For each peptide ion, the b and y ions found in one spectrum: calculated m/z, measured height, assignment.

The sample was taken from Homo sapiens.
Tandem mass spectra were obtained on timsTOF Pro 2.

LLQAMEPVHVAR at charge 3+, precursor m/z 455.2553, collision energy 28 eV
(241.645, 64%) (y4 2+)
(291.180, 53%) (y5 2+)
(339.706, 36%) (y6 2+)
(345.224, 22%) (y3)
(482.283, 79%) (y4)
(581.352, 47%) (y5)
(678.405, 100%) (y6)
(807.447, 51%) (y7)
(938.488, 19%) (y8)
(1009.525, 8%) (y9)

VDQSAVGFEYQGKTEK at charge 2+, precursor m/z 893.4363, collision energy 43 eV
(215.103, 57%) (b2)
(276.155, 91%) (y2)
(343.161, 19%) (b3)
(377.203, 65%) (y3)
(430.193, 47%) (b4)
(501.230, 78%) (b5)
(505.298, 28%) (y4)
(562.320, 100%) (y5)
(600.299, 11%) (b6)
(657.320, 24%) (b7)
(690.378, 38%) (y6)
(804.389, 36%) (b8)
(853.441, 80%) (y7)
(933.431, 55%) (b9)
(982.484, 43%) (y8)
(1096.495, 31%) (b10)
(1129.552, 50%) (y9)
(1186.574, 57%) (y10)
(1285.642, 40%) (y11)
(1356.679, 9%) (y12)
(1409.670, 20%) (b13)
(1443.711, 20%) (y13)
(1639.760, 49%) (b15)

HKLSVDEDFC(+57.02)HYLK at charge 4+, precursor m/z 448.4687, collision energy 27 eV
(266.161, 63%) (b2)
(283.176, 70%) (b5 2+)
(423.260, 28%) (y3)
(434.213, 28%) (y6 2+)
(466.277, 28%) (b4)
(491.726, 60%) (y7 2+)
(536.259, 71%) (b9 2+)
(560.319, 12%) (y4)
(680.373, 28%) (b6)
(720.350, 35%) (y5)
(809.415, 100%) (b7)

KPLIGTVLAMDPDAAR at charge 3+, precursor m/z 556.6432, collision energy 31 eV
(265.140, 15%) (y5 2+)
(317.193, 11%) (y3)
(339.239, 13%) (b3)
(432.220, 22%) (y4)
(447.295, 17%) (b9 2+)
(452.323, 16%) (b4)
(509.345, 34%) (b5)
(529.273, 100%) (y5)
(610.392, 22%) (b6)
(644.300, 4%) (y6)
(709.461, 20%) (b7)
(775.340, 21%) (y7)
(822.545, 4%) (b8)
(846.377, 9%) (y8)
(893.582, 10%) (b9)
(959.461, 4%) (y9)
(1139.649, 4%) (b11)

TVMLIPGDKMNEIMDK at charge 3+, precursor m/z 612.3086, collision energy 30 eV
(262.140, 15%) (y2)
(332.164, 68%) (b3)
(393.180, 17%) (y3)
(440.699, 25%) (y7 2+)
(445.248, 47%) (b4)
(562.260, 7%) (y9 2+)
(590.770, 45%) (y10 2+)
(639.297, 100%) (y11 2+)
(695.839, 65%) (y12 2+)
(749.350, 9%) (y6)
(752.381, 17%) (y13 2+)
(817.901, 25%) (y14 2+)
(1008.485, 22%) (y8)
(1277.586, 41%) (y11)

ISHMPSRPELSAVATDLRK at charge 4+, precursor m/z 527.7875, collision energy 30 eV
(303.214, 26%) (y2)
(338.182, 73%) (b3)
(401.743, 30%) (y7 2+)
(416.298, 50%) (y3)
(469.223, 80%) (b4)
(518.256, 53%) (b9 2+)
(531.325, 19%) (y4)
(574.798, 100%) (b10 2+)
(618.314, 27%) (b11 2+)
(632.373, 62%) (y5)
(653.832, 29%) (b12 2+)
(703.366, 40%) (b13 2+)
(703.410, 43%) (y6)
(802.478, 18%) (y7)
(820.460, 8%) (y15 2+)
(873.515, 27%) (y8)
(906.461, 9%) (b8)
(1148.588, 42%) (b10)
(1306.657, 19%) (b12)

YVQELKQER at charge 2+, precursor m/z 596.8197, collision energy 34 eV
(391.198, 75%) (b3)
(432.220, 82%) (y3)
(560.315, 100%) (y4)
(673.399, 59%) (y5)
(802.442, 59%) (y6)
(930.500, 30%) (y7)

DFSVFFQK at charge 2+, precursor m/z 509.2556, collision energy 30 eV
(263.103, 22%) (b2)
(275.171, 41%) (y2)
(350.135, 39%) (b3)
(422.240, 73%) (y3)
(569.308, 73%) (y4)
(668.377, 9%) (y5)
(755.409, 100%) (y6)

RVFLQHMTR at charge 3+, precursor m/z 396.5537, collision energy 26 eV
(256.177, 43%) (b2)
(276.167, 28%) (y2)
(403.245, 32%) (b3)
(407.207, 100%) (y3)
(516.329, 37%) (b4)
(544.266, 50%) (y4)
(644.388, 35%) (b5)
(672.325, 10%) (y5)
(1031.546, 10%) (y8)

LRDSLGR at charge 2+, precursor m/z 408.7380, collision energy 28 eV
(232.140, 26%) (y2)
(345.224, 13%) (y3)
(385.219, 27%) (b3)
(432.257, 36%) (y4)
(472.251, 18%) (b4)
(547.283, 100%) (y5)
(585.336, 24%) (b5)
(642.357, 5%) (b6)

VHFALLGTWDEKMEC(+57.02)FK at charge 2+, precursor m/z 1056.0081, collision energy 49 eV
(237.135, 100%) (b2)
(384.203, 82%) (b3)
(455.240, 40%) (b4)
(568.324, 80%) (b5)
(681.408, 91%) (b6)
(714.295, 44%) (y5)
(842.390, 73%) (y6)
(1025.557, 38%) (b9)
(1272.539, 98%) (y9)
(1373.586, 80%) (y10)
(1430.608, 67%) (y11)
(1543.692, 45%) (y12)

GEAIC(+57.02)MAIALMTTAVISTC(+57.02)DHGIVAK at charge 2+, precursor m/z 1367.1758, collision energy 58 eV
(317.218, 37%) (y3)
(371.193, 37%) (b4)
(430.302, 18%) (y4)
(487.324, 100%) (y5)
(624.383, 18%) (y6)
(662.264, 15%) (b6)
(733.301, 52%) (b7)
(846.385, 63%) (b8)
(917.422, 46%) (b9)
(1030.506, 45%) (b10)
(1087.520, 95%) (y10)
(1161.547, 97%) (b11)
(1200.604, 35%) (y11)
(1262.594, 60%) (b12)
(1299.673, 15%) (y12)
(1363.642, 32%) (b13)
(1370.710, 18%) (y13)
(1434.679, 38%) (b14)
(1471.757, 32%) (y14)
(1533.747, 18%) (b15)
(1572.805, 22%) (y15)

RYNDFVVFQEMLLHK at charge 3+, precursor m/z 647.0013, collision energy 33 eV
(284.172, 38%) (y2)
(397.256, 63%) (y3)
(434.215, 23%) (b3)
(447.727, 19%) (b7 2+)
(510.340, 10%) (y4)
(549.242, 100%) (b4)
(572.813, 40%) (y9 2+)
(641.380, 33%) (y5)
(696.310, 19%) (b5)
(770.423, 72%) (y6)
(795.378, 19%) (b6)
(894.447, 11%) (b7)
(898.482, 33%) (y7)
(1041.515, 9%) (b8)
(1144.618, 12%) (y9)

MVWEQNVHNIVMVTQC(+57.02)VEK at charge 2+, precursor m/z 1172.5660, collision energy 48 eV
(788.340, 100%) (b6)
(887.408, 27%) (b7)
(994.470, 20%) (y8)
(1093.538, 55%) (y9)
(1251.594, 47%) (b10)
(1350.662, 20%) (b11)
(1457.724, 20%) (y12)
(1580.771, 22%) (b13)